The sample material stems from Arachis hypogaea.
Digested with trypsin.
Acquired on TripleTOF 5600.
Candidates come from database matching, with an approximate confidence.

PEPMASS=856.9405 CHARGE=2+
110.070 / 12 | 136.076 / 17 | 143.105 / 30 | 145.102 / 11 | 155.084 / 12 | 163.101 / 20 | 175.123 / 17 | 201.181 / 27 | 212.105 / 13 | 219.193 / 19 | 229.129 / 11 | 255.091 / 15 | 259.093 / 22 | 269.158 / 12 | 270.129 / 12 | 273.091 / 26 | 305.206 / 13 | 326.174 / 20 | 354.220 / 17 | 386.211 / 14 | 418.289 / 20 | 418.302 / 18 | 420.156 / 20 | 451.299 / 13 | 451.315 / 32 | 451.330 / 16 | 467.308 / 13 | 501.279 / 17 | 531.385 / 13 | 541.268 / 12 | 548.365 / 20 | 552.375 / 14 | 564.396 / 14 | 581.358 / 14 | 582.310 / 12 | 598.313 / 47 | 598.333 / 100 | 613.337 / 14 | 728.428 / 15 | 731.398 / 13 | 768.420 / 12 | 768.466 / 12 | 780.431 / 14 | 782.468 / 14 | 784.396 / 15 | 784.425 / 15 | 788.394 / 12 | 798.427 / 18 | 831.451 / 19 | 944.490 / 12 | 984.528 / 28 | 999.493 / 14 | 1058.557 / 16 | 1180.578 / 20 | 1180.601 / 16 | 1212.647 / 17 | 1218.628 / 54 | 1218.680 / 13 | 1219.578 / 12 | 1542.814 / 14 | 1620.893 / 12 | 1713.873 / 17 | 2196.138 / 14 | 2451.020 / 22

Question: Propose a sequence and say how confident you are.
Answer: LGPGGISFSIWPPTQR
ID confidence: firm

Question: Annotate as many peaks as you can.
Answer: 175.12 is y1 | 501.28 is y4 | 598.33 is y5 | 984.53 is y8 | 1218.63 is y10 | 1542.81 is y14 | 1212.65 is b12 | 386.21 is y3-H2O | 798.43 is b9-H2O | 212.11 is internal GPG